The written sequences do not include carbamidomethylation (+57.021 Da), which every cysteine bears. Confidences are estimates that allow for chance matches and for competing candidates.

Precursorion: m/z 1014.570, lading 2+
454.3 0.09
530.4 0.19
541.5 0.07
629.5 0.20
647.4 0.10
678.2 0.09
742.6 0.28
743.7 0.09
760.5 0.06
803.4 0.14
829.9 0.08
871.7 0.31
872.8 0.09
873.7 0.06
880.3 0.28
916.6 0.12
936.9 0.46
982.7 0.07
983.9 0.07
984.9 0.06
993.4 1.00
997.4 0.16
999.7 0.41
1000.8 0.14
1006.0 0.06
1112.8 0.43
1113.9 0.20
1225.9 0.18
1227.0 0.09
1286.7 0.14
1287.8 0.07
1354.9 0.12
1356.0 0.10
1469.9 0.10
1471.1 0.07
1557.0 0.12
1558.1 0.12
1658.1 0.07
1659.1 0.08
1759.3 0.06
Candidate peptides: {"(carb)-IITTSDEILQELVNLKR": "85%"}
Monoisotopic mass: 2027.1263 Da
Explained intensity: 74%
Organism: Bacillus subtilis
Neutral mass: 2027.125 Da
Order not fixed by the main ion series: N14-R17
Explained peaks:
530.4 → y4+
629.5 → y5+
742.6 → y6+
871.7 → y7+
999.7 → y8+
1112.8 → y9+
1225.9 → y10+
1354.9 → y11+
678.2 → y11++
1469.9 → y12+
1557.0 → y13+
1658.1 → y14+
829.9 → y14++
880.3 → y15++
936.9 → y16++
803.4 → b7+
916.6 → b8+
1286.7 → b11+
982.7 → y8-NH3+
454.3 → b4-H2O+
541.5 → b5-H2O+
743.7 → y6+ iso1
872.8 → y7+ iso1
1000.8 → y8+ iso1
1113.9 → y9+ iso1
1227.0 → y10+ iso1
1287.8 → b11+ iso1
1356.0 → y11+ iso1
1558.1 → y13+ iso1
1659.1 → y14+ iso1

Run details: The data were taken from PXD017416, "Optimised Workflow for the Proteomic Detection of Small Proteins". Sampled organism(s): Bacillus subtilis subsp. subtilis str. 168. Sample details: strain: 168 trp+; material: cells; extract: Lys-C digest; method: LTQ Orbitrap Elite, CID. Fragmentation used: CID. Fragment masses are of low resolution, good to about 0.5 m/z.